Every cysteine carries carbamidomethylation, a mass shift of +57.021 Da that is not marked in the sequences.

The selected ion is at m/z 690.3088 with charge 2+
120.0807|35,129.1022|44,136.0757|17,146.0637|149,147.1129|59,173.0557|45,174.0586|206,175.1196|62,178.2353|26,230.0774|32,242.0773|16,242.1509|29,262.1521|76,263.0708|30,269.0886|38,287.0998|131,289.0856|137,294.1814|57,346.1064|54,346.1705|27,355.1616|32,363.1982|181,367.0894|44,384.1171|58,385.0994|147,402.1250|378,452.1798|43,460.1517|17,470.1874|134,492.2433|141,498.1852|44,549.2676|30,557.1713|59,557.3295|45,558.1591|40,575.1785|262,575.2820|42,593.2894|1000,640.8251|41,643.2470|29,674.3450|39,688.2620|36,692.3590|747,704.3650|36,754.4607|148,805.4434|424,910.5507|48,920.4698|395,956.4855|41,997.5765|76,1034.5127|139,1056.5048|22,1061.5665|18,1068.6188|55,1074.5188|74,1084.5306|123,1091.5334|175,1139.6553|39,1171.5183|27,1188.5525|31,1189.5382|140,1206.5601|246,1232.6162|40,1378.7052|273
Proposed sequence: [+42.0106]-MDGNDLVTETSR, probability 99%
Modified residues: acetylation on the N-terminus; Mass error: -0.3 ppm; Bond coverage: 11 of 11; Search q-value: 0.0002; Precursor neutral mass: 1378.603 Da
Labelled peaks:
  146.0637 a1+
  173.0557 internal DG
  174.0586 b1+
  175.1196 y1+
  230.0774 internal ND
  262.1521 y2+
  287.0998 internal DGN
  289.0856 b2+
  346.1064 b3+
  346.1705 y3-NH3+
  363.1982 y3+
  402.1250 internal DGND
  460.1517 b4+
  492.2433 y4+
  557.1713 b5-H2O+
  575.1785 b5+
  575.2820 y5-H2O+
  593.2894 y5+
  674.3450 y6-H2O+
  688.2620 b6+
  692.3590 y6+
  805.4434 y7+
  920.4698 y8+
  1034.5127 y9+
  1091.5334 y10+
  1188.5525 y11-H2O+
  1189.5382 y11-NH3+
  1206.5601 y11+

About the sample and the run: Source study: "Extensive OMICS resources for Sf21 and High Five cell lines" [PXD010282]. The study covers Spodoptera frugiperda and Trichoplusia ni. Recorded for this sample: strain: High Five; material: cells; extract: tryptic peptides, high pH reversed-phase prefractionated; method: MaxQuant Andromeda peak list, HCD FTMS. Digestion was done with trypsin. These are deconvoluted peaks, so an ion of higher charge, the precursor included, can appear at its 1+ m/z.